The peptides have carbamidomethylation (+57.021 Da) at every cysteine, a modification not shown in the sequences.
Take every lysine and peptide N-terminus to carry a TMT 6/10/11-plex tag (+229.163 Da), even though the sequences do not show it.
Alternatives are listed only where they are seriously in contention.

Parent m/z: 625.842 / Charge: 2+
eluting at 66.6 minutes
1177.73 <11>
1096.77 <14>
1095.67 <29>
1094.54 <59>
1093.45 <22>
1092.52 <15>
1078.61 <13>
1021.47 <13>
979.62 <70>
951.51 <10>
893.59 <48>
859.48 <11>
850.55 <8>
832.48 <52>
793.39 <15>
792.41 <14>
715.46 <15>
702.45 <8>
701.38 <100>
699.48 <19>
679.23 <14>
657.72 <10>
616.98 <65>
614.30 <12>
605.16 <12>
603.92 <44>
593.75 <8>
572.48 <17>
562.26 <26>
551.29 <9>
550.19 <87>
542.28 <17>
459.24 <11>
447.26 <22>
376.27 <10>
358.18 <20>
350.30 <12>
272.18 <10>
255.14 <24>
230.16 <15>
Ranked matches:
1. QTLEMFPR (99%)
Modified residues: only the fixed ones; Molecular formula: C53[13C]4H92N13[15N]O15S; Theoretical neutral mass: 1249.6692 Da; Backbone bonds with an ion: 6 of 7; Organism: Homo sapiens; Neutral mass: 1249.669 Da; Residues the ladder does not order: P7-R8
Assigned peaks: 272.18 -> y2 +PR, 550.19 -> y4 +MF, 679.23 -> y5 +E, 792.41 -> y6 +L, 893.59 -> y7 +T, 447.26 -> y7++, 358.18 -> b1 +Q, 459.24 -> b2 +T, 572.48 -> b3 +L, 701.38 -> b4 +E, 832.48 -> b5 +M, 979.62 -> b6 +F, 255.14 -> y2-NH3, 951.51 -> a6, 616.98 -> precursor-H2O++, 551.29 -> y4 isotope, 702.45 -> b4 isotope

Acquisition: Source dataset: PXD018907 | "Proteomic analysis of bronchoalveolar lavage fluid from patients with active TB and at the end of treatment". Sample source (organism): Homo sapiens. Sample conditions: material: bronchoalveolar lavage fluid supernatant; mixed groups: active TB pretreatment and end of treatment in one TMT set; extract: albumin and IgG depleted, C18 StageTip fractionated peptides; fraction: fraction 3. Protease: trypsin. The peptide ions were fragmented by CID; the mass spectrometer was Orbitrap Fusion Lumos. Fragments were measured at unit resolution, so match them within 0.5 m/z.